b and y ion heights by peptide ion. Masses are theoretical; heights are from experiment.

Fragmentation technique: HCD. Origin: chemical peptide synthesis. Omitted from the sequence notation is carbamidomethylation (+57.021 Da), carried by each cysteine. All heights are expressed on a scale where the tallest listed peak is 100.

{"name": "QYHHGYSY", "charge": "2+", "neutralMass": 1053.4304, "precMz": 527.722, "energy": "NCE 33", "peak_list": [[182.081, 100, "y1"], [269.113, 87, "y2"], [292.129, 3, "b2"], [312.138, 4, "b5++"], [393.670, 6, "b6++"], [429.188, 20, "b3"], [432.177, 4, "y3"], [437.186, 13, "b7++"], [566.247, 5, "b4"], [623.268, 13, "b5"], [626.257, 22, "y5"], [763.316, 18, "y6"], [786.332, 11, "b6"], [873.364, 6, "b7"], [926.379, 5, "y7"]]}

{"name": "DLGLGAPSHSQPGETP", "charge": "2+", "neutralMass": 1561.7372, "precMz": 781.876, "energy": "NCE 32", "peak_list": [[116.071, 74, "y1"], [217.118, 71, "y2"], [229.118, 38, "b2"], [286.140, 100, "b3"], [399.224, 8, "b4"], [456.245, 8, "b5"], [500.235, 31, "y5"], [527.282, 14, "b6"], [609.299, 2, "b13++"], [628.294, 2, "y6"], [673.820, 3, "b14++"], [724.362, 2, "y15++"], [848.426, 6, "b9"], [852.385, 2, "y8"], [935.458, 7, "b10"], [1036.469, 13, "y10"], [1063.517, 29, "b11"], [1107.506, 2, "y11"], [1164.528, 10, "y12"], [1217.591, 2, "b13"], [1334.634, 1, "y14"], [1346.634, 7, "b14"]]}

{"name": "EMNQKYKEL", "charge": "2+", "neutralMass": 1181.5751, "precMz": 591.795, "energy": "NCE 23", "peak_list": [[132.102, 6, "y1"], [261.090, 12, "b2"], [261.145, 15, "y2"], [375.133, 5, "b3"], [389.239, 18, "y3"], [461.753, 28, "y7++"], [503.192, 6, "b4"], [526.247, 100, "b8++"], [527.273, 28, "y8++"], [552.303, 17, "y4"], [631.287, 6, "b5"], [680.398, 18, "y5"], [794.350, 19, "b6"], [808.456, 9, "y6"], [1051.488, 6, "b8"]]}

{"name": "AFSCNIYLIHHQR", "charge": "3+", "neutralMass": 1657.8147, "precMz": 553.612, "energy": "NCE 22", "peak_list": [[219.113, 11, "b2"], [306.145, 1, "b3"], [440.236, 1, "y3"], [483.767, 5, "y7++"], [540.309, 3, "y8++"], [577.295, 2, "y4"], [597.331, 8, "y9++"], [677.346, 12, "y10++"], [720.862, 100, "y11++"], [794.396, 4, "y12++"]]}

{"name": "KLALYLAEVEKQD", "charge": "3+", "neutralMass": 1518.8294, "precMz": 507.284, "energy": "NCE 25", "peak_list": [[134.045, 20, "y1"], [242.186, 1, "b2"], [260.124, 2, "y4++"], [262.103, 11, "y2"], [295.189, 2, "b5++"], [309.658, 26, "y5++"], [313.223, 3, "b3"], [351.731, 23, "b6++"], [374.180, 10, "y6++"], [387.250, 25, "b7++"], [390.198, 28, "y3"], [409.698, 19, "y7++"], [426.307, 17, "b4"], [451.771, 13, "b8++"], [466.240, 4, "y8++"], [501.305, 3, "b9++"], [519.241, 66, "y4"], [547.772, 2, "y9++"], [589.371, 100, "b5"], [618.309, 76, "y5"], [629.874, 2, "b11++"], [693.903, 12, "b12++"], [702.455, 94, "b6"], [747.352, 56, "y6"], [773.492, 48, "b7"], [818.389, 35, "y7"], [902.535, 40, "b8"], [931.473, 2, "y8"], [1001.603, 3, "b9"], [1130.646, 2, "b10"], [1258.741, 1, "b11"]]}

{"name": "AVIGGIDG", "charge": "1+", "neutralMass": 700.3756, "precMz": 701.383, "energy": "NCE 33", "peak_list": [[171.113, 83, "b2"], [191.066, 43, "y2"], [284.197, 22, "b3"], [304.150, 16, "y3"], [341.218, 50, "b4"], [361.172, 10, "y4"], [398.240, 100, "b5"], [418.193, 24, "y5"], [511.324, 12, "b6"], [531.277, 36, "y6"], [626.351, 5, "b7"], [630.346, 3, "y7"]]}

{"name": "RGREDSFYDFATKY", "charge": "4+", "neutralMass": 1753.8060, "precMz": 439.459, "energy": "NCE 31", "peak_list": [[182.081, 3, "y1"], [241.634, 1, "y4++"], [307.654, 22, "b5++"], [310.176, 13, "y2"], [315.168, 3, "y5++"], [351.170, 16, "b6++"], [411.224, 20, "y3"], [424.704, 46, "b7++"], [482.261, 18, "y4"], [506.236, 22, "b8++"], [527.748, 6, "y8++"], [563.749, 100, "b9++"], [628.777, 1, "y10++"], [629.329, 4, "y5"], [637.283, 6, "b10++"], [744.356, 2, "y6"]]}

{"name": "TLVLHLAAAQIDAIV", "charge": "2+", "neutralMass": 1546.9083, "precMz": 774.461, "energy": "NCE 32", "peak_list": [[118.086, 4, "y1"], [215.139, 47, "b2"], [231.170, 38, "y2"], [314.207, 13, "b3"], [374.739, 3, "b7++"], [410.258, 11, "b8++"], [427.292, 6, "b4"], [445.777, 26, "b9++"], [509.806, 69, "b10++"], [530.318, 2, "y5"], [564.350, 20, "b5"], [566.348, 12, "b11++"], [623.861, 33, "b12++"], [659.380, 10, "b13++"], [677.434, 35, "b6"], [748.472, 56, "b7"], [819.509, 69, "b8"], [890.546, 82, "b9"], [1018.604, 100, "b10"], [1131.688, 16, "b11"], [1246.715, 27, "b12"], [1317.753, 53, "b13"]]}

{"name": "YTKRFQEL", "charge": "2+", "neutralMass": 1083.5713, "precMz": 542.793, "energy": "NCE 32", "peak_list": [[132.102, 19, "y1"], [261.145, 5, "y2"], [265.118, 25, "b2"], [348.695, 2, "b5++"], [410.737, 20, "y6++"], [412.724, 7, "b6++"], [461.261, 53, "y7++"], [477.246, 37, "b7++"], [549.314, 15, "b4"], [692.373, 32, "y5"], [696.383, 9, "b5"], [820.468, 100, "y6"], [824.441, 36, "b6"], [921.515, 69, "y7"], [953.484, 18, "b7"]]}

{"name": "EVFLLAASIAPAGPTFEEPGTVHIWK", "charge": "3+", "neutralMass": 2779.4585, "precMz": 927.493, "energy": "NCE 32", "peak_list": [[147.113, 5, "y1"], [229.118, 46, "b2"], [333.192, 32, "y2"], [376.187, 66, "b3"], [446.276, 14, "y3"], [469.266, 7, "y8++"], [489.271, 30, "b4"], [583.335, 23, "y4"], [602.355, 14, "b5"], [673.392, 14, "b6"], [682.404, 4, "y5"], [744.429, 9, "b7"], [770.893, 9, "y13++"], [783.451, 4, "y6"], [799.404, 17, "y14++"], [831.461, 4, "b8"], [834.923, 4, "y15++"], [883.449, 100, "y16++"], [918.968, 44, "y17++"], [937.525, 68, "y8"], [975.510, 2, "y18++"], [1019.026, 3, "y19++"], [1054.544, 4, "y20++"], [1066.568, 17, "y9"], [1090.063, 4, "y21++"], [1195.611, 15, "y10"], [1342.679, 9, "y11"], [1443.727, 3, "y12"], [1540.779, 16, "y13"], [1597.801, 12, "y14"], [1668.838, 6, "y15"], [1765.891, 29, "y16"], [1836.928, 4, "y17"]]}

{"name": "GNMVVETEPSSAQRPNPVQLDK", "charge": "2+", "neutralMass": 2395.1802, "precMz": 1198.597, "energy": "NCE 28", "peak_list": [[172.072, 5, "b2"], [262.140, 6, "y2"], [303.112, 37, "b3"], [375.224, 8, "y3"], [402.181, 33, "b4"], [501.249, 11, "b5"], [503.282, 17, "y4"], [630.292, 9, "b6"], [699.404, 14, "y6"], [731.339, 7, "b7"], [768.910, 9, "y14++"], [860.382, 15, "b8"], [883.955, 14, "y16++"], [910.499, 14, "y8"], [948.477, 10, "y17++"], [998.011, 21, "y18++"], [1011.489, 5, "b19++"], [1047.545, 10, "y19++"], [1066.600, 12, "y9"], [1068.031, 5, "b20++"], [1125.545, 15, "b21++"], [1194.659, 11, "y10"], [1265.696, 11, "y11"], [1352.728, 7, "y12"], [1486.695, 15, "b14"], [1536.813, 100, "y14"], [1665.855, 16, "y15"], [1697.791, 7, "b16"], [1766.903, 13, "y16"], [1893.912, 10, "b18"], [1895.946, 19, "y17"], [1995.014, 10, "y18"]]}